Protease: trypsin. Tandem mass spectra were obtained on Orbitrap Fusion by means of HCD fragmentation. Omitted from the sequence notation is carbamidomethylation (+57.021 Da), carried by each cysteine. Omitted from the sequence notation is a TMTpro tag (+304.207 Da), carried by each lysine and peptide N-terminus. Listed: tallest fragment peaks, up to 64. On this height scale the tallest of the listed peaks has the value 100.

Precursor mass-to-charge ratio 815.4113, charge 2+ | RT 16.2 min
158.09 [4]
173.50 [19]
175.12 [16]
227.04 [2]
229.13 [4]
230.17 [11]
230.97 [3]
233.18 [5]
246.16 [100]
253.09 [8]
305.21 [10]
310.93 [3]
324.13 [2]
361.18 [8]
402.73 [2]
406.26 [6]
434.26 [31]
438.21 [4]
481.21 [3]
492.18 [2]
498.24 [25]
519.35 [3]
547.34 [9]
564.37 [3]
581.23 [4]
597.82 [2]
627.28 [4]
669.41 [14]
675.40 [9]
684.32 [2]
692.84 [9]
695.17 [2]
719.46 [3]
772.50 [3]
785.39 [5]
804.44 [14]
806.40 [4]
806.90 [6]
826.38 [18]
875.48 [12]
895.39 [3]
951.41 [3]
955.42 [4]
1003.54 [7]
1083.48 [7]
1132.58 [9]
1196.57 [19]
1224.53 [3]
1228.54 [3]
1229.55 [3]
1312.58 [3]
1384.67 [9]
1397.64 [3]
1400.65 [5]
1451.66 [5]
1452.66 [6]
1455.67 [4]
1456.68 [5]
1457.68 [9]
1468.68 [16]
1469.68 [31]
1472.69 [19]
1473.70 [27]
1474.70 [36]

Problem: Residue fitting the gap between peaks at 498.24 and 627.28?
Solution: Observed 129.04, residue mass 129.04, matched to glutamate (E).

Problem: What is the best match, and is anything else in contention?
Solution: ELQEAQEHDAR, secure, 99%

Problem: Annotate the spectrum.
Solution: 158.09 y1-NH3 | 175.12 y1 | 229.13 y2-NH3 | 246.16 y2 | 253.09 int. HD | 305.21 intact tag | 324.13 int. HDA | 361.18 y3 | 406.26 a1 | 434.26 b1 | 481.21 y4-NH3 | 498.24 y4 | 519.35 a2 | 547.34 b2 | 627.28 y5 | 675.40 b3 | 684.32 b9-NH3++ | 692.84 b9++ | 804.44 b4 | 806.40 precursor-H2O++ | 806.90 precursor-NH3++ | 826.38 y7 | 875.48 b5 | 955.42 y8 | 1003.54 b6 | 1083.48 y9 | 1132.58 b7 | 1196.57 y10 | 1384.67 b9

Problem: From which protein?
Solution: Tyrosine-protein phosphatase non-receptor type 23 (Ptpn23, O88902), residues 1060 to 1070.

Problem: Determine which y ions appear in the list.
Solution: y1, y2, y3, y4, y5, y7, y8, y9 and y10.